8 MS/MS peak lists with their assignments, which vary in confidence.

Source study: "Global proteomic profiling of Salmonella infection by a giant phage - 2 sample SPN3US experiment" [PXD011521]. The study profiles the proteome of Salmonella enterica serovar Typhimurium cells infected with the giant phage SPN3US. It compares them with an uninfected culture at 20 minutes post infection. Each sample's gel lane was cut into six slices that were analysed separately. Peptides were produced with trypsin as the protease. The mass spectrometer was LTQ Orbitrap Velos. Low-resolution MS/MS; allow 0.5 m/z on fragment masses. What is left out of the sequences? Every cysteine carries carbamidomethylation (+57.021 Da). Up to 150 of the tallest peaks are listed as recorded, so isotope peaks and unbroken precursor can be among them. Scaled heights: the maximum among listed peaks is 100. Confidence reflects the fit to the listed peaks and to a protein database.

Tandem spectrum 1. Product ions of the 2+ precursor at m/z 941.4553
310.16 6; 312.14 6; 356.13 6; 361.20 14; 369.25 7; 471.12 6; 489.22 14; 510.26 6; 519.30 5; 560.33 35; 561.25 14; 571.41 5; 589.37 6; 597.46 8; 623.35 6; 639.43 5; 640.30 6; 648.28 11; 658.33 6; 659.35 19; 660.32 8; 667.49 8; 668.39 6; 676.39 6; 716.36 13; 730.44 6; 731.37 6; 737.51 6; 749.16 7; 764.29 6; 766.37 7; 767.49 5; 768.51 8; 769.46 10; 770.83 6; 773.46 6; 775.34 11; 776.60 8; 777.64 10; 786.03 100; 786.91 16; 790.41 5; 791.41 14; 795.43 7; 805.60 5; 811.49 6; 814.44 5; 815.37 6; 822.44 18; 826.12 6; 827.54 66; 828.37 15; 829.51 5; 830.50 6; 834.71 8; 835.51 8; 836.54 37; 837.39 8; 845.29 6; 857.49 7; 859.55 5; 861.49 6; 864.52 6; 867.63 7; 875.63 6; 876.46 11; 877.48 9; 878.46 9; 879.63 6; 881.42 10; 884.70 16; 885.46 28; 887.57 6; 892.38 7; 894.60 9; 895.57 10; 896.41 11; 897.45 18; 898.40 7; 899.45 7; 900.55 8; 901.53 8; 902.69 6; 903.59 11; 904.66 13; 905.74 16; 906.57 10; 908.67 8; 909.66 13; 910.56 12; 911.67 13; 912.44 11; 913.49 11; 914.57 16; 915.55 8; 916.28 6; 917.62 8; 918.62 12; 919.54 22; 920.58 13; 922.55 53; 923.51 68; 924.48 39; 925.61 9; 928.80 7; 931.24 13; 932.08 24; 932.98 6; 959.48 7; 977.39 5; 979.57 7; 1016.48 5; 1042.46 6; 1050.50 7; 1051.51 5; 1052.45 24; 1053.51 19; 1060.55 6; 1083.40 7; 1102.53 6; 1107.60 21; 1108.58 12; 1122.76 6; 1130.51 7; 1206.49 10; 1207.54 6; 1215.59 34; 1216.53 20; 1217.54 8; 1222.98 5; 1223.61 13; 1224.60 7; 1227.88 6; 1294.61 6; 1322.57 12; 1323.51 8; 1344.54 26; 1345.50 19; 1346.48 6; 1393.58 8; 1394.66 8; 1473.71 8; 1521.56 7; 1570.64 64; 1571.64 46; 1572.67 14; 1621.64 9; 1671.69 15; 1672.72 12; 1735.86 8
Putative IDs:
1. LPTPEEYQ[+0.9840]TYVAQVDK (99%)
PTMs: deamidation on Q8
Residues whose order the peaks leave open: L1-P2, V14-D15
Marked peaks: 361.20 y3, 489.22 y4, 560.33 y5, 659.35 y6, 822.44 y7, 923.51 y8, 1052.45 y9, 1215.59 y10, 1344.54 y11, 1473.71 y12, 1570.64 y13, 786.03 y13^2, 1671.69 y14, 836.54 y14^2, 312.14 b3, 830.50 b7, 959.48 b8, 1060.55 b9, 1223.61 b10, 1322.57 b11, 1393.58 b12, 1735.86 b15, 827.54 y14-18^2, 1042.46 b9-18, 1206.49 b10-17, 510.26 a5, 1294.61 a11, 561.25 y5 iso1, 660.32 y6 iso1, 924.48 y8 iso1, 1053.51 y9 iso1, 1207.54 b10-17 iso1, 1216.53 y10 iso1, 1224.60 b10 iso1, 1323.51 b11 iso1, 1345.50 y11 iso1, 1394.66 b12 iso1, 1571.64 y13 iso1, 1672.72 y14 iso1

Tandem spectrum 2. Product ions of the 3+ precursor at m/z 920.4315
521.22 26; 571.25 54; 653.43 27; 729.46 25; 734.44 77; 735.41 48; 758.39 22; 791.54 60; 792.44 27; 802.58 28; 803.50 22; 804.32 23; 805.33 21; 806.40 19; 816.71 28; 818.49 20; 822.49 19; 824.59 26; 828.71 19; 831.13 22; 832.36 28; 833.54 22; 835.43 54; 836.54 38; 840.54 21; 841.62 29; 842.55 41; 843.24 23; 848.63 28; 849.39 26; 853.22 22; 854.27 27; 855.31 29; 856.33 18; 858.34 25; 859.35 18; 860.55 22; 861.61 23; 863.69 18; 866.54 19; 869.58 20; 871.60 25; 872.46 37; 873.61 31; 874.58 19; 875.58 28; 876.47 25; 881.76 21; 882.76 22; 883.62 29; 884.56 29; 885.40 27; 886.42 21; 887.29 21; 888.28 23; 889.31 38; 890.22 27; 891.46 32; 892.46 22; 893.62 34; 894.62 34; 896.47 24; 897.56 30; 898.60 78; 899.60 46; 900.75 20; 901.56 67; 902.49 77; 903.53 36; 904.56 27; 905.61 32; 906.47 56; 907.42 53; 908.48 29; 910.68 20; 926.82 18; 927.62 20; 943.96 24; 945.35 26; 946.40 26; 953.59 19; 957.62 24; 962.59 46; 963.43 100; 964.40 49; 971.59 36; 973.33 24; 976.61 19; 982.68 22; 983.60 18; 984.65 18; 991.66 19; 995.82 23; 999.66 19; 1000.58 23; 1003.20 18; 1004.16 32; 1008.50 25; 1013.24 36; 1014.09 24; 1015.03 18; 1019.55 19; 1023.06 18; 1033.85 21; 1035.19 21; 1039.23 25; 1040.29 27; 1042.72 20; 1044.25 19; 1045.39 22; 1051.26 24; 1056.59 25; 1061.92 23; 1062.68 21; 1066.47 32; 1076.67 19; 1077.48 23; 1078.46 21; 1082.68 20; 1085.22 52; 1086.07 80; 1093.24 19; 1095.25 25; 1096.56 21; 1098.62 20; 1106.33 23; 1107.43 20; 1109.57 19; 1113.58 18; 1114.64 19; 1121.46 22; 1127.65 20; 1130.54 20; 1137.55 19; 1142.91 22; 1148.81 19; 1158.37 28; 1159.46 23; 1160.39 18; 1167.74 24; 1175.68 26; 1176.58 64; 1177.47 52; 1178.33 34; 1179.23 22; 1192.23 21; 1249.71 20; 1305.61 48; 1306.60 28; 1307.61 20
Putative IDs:
1. NLGTYGDQDLVEYIDVGATYYFNK as its M+1 isotope (90%)
PTMs: none
Residues whose order the peaks leave open: N1-D7, Q8-L10, Y13-I14, D15-V16, Y21-F22, N23-K24
Marked peaks: 571.25 y4, 734.44 y5, 835.43 y6, 906.47 y7, 963.43 y8, 841.62 y14^2, 1019.55 y17^2, 1077.48 b10, 1176.58 b11, 1305.61 b12, 653.43 b12^2, 791.54 b14^2, 898.60 b16^2, 962.59 b18^2, 1013.24 b19^2, 1249.71 b22^2, 1004.16 b19-18^2

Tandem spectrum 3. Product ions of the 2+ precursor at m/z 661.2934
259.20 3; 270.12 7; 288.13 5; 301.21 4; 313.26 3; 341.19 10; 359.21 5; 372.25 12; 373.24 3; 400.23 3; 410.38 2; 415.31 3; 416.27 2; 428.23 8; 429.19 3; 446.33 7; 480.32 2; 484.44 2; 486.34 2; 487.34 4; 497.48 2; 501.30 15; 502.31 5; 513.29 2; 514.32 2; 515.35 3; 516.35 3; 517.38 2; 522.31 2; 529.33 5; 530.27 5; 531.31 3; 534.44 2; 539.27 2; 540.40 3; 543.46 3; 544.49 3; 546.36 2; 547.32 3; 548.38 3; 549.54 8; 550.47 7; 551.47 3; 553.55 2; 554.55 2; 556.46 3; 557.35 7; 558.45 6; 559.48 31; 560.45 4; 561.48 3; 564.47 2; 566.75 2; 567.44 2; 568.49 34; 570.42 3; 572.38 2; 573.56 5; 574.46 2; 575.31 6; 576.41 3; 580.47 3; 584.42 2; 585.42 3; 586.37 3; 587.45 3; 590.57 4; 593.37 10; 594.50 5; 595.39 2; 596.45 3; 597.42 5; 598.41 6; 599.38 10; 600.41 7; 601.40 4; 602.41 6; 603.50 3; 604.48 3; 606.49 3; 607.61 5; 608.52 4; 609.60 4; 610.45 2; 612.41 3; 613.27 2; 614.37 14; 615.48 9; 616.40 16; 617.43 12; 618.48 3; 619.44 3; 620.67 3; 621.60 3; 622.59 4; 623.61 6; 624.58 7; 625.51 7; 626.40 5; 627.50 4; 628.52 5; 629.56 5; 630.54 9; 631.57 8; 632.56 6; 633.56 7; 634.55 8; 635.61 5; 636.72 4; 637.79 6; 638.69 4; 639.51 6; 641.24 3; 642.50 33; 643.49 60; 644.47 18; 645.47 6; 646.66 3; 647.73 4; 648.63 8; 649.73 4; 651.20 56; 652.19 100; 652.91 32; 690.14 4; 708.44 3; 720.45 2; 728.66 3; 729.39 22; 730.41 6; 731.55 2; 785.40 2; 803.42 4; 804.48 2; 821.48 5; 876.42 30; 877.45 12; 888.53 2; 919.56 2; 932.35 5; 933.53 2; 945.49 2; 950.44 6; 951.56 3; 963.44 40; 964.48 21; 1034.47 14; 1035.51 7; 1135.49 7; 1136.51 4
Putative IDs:
1. GETASFDIEAN[-17.0265]GK (75%)
Marked peaks: 301.21 y3, 372.25 y4, 501.30 y5, 614.37 y6, 729.39 y7, 876.42 y8, 963.44 y9, 1034.47 y10, 568.49 y11^2, 288.13 b3, 359.21 b4, 446.33 b5, 593.37 b6, 821.48 b8, 950.44 b9, 945.49 y9-18, 559.48 y11-18^2, 270.12 b3-18, 341.19 b4-18, 428.23 b5-18, 575.31 b6-18, 803.42 b8-18, 652.19 prec-18^2, 373.24 y4 iso1, 502.31 y5 iso1, 576.41 b6-18 iso1, 594.50 b6 iso1, 730.41 y7 iso1, 804.48 b8-18 iso1, 877.45 y8 iso1, 951.56 b9 iso1, 964.48 y9 iso1, 1035.51 y10 iso1

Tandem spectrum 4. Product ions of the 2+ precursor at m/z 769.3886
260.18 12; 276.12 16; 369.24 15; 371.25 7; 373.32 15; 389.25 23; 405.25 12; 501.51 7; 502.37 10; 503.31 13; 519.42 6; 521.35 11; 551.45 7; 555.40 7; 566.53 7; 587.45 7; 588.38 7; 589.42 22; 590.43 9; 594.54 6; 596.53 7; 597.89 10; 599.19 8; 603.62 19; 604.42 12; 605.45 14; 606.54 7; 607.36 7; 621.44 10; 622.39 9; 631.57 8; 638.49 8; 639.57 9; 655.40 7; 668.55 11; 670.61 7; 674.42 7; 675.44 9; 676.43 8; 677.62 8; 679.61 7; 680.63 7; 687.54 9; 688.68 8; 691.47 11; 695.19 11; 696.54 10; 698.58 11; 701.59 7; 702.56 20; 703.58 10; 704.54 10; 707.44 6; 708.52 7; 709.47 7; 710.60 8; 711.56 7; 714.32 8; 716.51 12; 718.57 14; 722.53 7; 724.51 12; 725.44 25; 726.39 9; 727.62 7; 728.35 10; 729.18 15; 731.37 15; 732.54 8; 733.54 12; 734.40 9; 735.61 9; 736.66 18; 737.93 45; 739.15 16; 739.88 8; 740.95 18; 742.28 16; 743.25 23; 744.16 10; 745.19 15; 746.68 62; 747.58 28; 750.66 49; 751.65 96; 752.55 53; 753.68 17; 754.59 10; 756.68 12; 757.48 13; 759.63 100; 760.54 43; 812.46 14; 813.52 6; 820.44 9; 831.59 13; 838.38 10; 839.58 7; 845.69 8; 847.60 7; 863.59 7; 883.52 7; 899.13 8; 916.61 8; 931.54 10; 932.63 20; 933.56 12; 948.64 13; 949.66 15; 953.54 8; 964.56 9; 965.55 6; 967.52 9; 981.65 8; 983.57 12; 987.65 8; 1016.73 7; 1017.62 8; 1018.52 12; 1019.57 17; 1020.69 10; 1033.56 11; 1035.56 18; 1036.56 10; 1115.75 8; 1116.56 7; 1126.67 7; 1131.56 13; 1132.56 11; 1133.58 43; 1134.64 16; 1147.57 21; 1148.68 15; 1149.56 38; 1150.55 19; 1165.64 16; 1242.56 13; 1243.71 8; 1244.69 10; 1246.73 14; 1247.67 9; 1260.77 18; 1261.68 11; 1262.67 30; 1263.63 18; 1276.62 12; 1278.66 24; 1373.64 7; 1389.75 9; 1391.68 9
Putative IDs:
1. M[+31.9898]QLNSTEISELIK (85%)
PTMs: dioxidation on M1
Residues whose order the peaks leave open: M1-Q2
Marked peaks: 260.18 y2, 373.32 y3, 502.37 y4, 589.42 y5, 702.56 y6, 831.59 y7, 932.63 y8, 1019.57 y9, 1133.58 y10, 1246.73 y11, 405.25 b3, 519.42 b4, 707.44 b6, 1165.64 b10, 1278.66 b11, 1391.68 b12, 1115.75 y10-18, 588.38 b5-18, 1018.52 b9-18, 1147.57 b10-18, 1373.64 b12-18, 590.43 y5 iso1, 703.58 y6 iso1, 933.56 y8 iso1, 1020.69 y9 iso1, 1134.64 y10 iso1, 1148.68 b10-18 iso1, 1247.67 y11 iso1

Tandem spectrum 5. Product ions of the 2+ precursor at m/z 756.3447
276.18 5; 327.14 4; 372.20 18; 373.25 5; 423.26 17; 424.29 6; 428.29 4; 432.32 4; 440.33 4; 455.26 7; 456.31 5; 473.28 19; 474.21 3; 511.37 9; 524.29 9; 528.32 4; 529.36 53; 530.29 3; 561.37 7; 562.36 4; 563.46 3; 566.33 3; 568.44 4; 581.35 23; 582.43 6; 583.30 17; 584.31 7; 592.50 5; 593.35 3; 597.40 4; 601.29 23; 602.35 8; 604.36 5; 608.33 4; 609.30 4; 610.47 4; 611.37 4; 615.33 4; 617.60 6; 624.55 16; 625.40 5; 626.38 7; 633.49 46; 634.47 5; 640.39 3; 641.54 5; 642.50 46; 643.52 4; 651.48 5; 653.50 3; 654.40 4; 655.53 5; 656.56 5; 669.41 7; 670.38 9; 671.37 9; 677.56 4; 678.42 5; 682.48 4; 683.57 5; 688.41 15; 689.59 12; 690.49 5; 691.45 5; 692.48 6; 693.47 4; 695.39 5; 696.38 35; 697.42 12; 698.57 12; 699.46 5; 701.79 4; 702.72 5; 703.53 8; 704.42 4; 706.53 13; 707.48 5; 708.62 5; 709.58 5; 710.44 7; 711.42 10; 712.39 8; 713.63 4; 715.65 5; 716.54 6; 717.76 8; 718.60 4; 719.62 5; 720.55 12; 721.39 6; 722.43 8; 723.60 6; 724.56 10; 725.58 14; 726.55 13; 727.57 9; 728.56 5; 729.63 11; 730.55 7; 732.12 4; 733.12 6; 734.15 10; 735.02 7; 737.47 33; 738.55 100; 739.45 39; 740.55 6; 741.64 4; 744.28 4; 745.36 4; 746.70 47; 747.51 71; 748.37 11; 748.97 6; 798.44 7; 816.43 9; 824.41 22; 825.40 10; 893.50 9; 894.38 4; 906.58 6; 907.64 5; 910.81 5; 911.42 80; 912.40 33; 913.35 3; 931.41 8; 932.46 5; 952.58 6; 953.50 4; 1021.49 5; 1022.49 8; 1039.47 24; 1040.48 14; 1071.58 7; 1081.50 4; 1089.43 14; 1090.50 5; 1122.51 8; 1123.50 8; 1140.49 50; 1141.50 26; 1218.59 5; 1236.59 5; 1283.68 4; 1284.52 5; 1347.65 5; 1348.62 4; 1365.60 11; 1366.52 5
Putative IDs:
1. DLE[+14.0157]TQSQDGTFEK (85%)
PTMs: methylation on E3
Residues whose order the peaks leave open: D1-L2
Marked peaks: 276.18 y2, 423.26 y3, 524.29 y4, 581.35 y5, 696.38 y6, 824.41 y7, 911.42 y8, 1039.47 y9, 1140.49 y10, 1283.68 y11, 642.50 y11^2, 372.20 b3, 473.28 b4, 601.29 b5, 688.41 b6, 816.43 b7, 931.41 b8, 1089.43 b10, 1236.59 b11, 1365.60 b12, 678.42 y6-18, 1021.49 y9-18, 1022.49 y9-17, 511.37 y9-18^2, 1122.51 y10-18, 1123.50 y10-17, 633.49 y11-18^2, 455.26 b4-18, 583.30 b5-18, 670.38 b6-18, 671.37 b6-17, 798.44 b7-18, 1071.58 b10-18, 1218.59 b11-18, 1347.65 b12-18, 747.51 prec-18^2, 373.25 b3 iso1, 424.29 y3 iso1, 474.21 b4 iso1, 582.43 y5 iso1, 602.35 b5 iso1, 697.42 y6 iso1, 825.40 y7 iso1, 912.40 y8 iso1, 932.46 b8 iso1, 1040.48 y9 iso1, 1090.50 b10 iso1, 1141.50 y10 iso1, 1366.52 b12 iso1

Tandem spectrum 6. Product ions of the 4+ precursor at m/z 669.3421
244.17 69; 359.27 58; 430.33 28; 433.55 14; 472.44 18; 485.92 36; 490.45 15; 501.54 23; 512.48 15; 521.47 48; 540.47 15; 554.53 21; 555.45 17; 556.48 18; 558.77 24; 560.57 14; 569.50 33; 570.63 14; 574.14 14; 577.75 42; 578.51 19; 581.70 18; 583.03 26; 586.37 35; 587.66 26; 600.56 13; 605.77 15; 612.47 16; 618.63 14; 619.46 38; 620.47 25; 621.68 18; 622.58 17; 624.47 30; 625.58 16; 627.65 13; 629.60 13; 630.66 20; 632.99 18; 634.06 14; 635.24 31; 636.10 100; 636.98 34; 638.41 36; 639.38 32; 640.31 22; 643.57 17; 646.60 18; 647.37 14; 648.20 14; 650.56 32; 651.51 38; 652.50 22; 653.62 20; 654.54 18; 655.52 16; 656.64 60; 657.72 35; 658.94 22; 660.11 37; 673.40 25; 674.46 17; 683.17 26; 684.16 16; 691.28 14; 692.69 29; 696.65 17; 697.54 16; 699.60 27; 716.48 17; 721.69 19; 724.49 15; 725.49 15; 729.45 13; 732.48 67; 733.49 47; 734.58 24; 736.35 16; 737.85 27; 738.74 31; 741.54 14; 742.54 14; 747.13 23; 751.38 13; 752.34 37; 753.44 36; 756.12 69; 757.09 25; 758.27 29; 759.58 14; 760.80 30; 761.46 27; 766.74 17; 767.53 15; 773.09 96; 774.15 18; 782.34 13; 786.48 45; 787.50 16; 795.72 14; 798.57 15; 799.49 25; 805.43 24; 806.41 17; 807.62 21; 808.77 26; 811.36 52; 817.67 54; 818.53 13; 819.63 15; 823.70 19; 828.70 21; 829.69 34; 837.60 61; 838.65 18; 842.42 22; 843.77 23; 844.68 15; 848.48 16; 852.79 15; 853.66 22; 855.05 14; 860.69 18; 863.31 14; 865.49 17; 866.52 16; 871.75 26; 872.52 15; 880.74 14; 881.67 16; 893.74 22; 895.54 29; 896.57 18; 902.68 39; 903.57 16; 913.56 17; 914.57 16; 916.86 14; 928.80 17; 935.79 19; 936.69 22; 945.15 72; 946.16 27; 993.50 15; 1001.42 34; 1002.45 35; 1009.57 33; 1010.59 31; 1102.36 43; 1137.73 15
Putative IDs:
1. STLKPEGQ[+0.9840]QALDQLYSQLSNLDPK (70%)
2. STLKPEGQQ[+0.9840]ALDQLYSQLSNLDPK (20%)
Positional isomers that this scan does not fully resolve.
Marked peaks for the leading candidate: 244.17 y2, 359.27 y3, 472.44 y4, 586.37 y5, 673.40 y6, 786.48 y7, 760.80 y13^2, 817.67 y14^2, 829.69 y22^3, 430.33 b4, 842.42 b8, 485.92 b9^2, 521.47 b10^2, 635.24 b12^2, 699.60 b13^2, 756.12 b14^2, 837.60 b15^2, 945.15 b17^2, 1102.36 b20^2, 1001.42 y9 or b18^2, 787.50 y7 iso1

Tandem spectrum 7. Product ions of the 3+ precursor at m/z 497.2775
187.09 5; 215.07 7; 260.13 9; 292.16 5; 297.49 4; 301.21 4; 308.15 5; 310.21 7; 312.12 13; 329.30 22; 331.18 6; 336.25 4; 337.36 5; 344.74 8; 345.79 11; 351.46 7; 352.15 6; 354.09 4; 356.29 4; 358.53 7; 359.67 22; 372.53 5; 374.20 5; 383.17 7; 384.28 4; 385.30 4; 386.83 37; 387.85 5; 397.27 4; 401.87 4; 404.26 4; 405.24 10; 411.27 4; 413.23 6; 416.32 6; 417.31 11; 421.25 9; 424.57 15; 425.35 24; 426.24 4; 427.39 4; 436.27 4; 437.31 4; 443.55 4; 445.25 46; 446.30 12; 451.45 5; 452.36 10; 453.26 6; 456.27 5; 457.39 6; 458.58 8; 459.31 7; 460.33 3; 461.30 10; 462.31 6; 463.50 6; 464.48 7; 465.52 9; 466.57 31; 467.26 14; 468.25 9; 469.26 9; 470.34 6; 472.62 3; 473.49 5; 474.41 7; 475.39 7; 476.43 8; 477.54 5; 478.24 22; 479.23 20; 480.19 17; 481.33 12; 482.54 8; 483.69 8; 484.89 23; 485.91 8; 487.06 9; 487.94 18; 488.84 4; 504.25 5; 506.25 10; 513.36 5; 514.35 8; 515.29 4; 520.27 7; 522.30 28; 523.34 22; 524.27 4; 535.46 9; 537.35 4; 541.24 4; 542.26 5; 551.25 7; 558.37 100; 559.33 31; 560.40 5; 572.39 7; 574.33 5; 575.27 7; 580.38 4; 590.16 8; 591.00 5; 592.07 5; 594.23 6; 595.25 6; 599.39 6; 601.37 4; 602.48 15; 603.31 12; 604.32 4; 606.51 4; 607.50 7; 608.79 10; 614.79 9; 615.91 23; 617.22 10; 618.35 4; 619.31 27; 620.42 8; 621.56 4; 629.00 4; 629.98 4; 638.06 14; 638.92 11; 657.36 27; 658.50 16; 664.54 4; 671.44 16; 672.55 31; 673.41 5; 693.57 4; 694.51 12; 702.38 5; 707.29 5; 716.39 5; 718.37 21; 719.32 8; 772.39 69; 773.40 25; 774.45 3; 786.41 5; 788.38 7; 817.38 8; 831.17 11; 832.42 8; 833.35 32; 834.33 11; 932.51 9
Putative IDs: no confident match

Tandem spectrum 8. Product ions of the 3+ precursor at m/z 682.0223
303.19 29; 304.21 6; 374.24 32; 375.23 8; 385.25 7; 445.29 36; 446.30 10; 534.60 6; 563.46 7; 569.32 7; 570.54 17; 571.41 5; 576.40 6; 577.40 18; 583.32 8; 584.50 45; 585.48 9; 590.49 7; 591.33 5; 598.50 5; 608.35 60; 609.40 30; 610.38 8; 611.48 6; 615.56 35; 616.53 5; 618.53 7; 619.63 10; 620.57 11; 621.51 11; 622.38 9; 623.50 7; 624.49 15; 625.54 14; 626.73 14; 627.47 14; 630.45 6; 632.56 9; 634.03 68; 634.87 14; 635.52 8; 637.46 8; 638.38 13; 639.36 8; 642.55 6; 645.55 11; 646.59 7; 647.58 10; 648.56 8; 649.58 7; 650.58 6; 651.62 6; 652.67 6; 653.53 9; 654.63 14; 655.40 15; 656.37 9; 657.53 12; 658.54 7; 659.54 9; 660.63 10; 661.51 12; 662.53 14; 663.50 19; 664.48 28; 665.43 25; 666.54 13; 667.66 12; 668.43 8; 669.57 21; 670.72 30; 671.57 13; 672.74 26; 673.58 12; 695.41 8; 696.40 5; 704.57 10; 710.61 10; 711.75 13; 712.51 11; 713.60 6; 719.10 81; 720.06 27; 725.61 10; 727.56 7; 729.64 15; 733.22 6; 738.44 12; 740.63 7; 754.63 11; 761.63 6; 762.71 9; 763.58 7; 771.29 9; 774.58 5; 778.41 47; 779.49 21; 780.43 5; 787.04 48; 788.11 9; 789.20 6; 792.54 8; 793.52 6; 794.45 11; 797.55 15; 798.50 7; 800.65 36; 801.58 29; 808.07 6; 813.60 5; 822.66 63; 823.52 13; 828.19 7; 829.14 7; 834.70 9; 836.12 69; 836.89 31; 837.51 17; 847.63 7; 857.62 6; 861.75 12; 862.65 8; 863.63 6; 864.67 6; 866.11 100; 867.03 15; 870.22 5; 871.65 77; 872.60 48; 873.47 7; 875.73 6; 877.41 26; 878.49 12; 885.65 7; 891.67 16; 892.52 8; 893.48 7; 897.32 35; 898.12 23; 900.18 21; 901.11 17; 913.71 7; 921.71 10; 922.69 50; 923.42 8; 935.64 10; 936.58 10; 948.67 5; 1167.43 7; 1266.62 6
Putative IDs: no peptide assigned